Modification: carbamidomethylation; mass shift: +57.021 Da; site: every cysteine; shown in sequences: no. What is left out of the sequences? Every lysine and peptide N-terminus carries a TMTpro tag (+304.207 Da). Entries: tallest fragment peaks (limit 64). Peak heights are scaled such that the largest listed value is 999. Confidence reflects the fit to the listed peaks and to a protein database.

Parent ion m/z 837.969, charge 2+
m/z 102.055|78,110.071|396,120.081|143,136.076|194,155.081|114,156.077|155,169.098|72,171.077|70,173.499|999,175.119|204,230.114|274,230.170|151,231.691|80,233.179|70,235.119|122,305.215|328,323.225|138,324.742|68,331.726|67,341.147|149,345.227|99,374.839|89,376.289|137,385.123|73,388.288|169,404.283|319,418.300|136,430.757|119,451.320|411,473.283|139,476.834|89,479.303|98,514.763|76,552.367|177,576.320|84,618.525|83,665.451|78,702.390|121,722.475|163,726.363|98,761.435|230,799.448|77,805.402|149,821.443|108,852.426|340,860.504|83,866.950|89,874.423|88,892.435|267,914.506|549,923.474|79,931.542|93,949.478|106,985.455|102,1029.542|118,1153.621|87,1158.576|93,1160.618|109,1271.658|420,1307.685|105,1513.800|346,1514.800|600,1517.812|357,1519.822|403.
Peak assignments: {"175.119": "y1", "345.227": "y3", "473.283": "y4", "914.506": "y9", "1029.542": "y10", "1158.576": "y11", "1271.658": "y12", "404.283": "b1", "761.435": "b4", "860.504": "b5", "931.542": "b6", "376.289": "a1", "102.055": "E immonium", "305.215": "tag ion"}
Possible sequences:
- VLEDVAAAEQGLR (almost certain)
Modifications: only the fixed ones
Calculated mass: 1673.9273 Da
Matched intensity: 25%
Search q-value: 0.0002
Source protein: Death-associated protein kinase 3 (Dapk3, O54784)
Neutral mass: 1673.923 Da

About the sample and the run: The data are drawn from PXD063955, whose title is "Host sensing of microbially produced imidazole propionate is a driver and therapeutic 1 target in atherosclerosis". Taxonomy: Mus musculus. Protease used: trypsin. The spectra come from Orbitrap Fusion, and fragmentation was by HCD.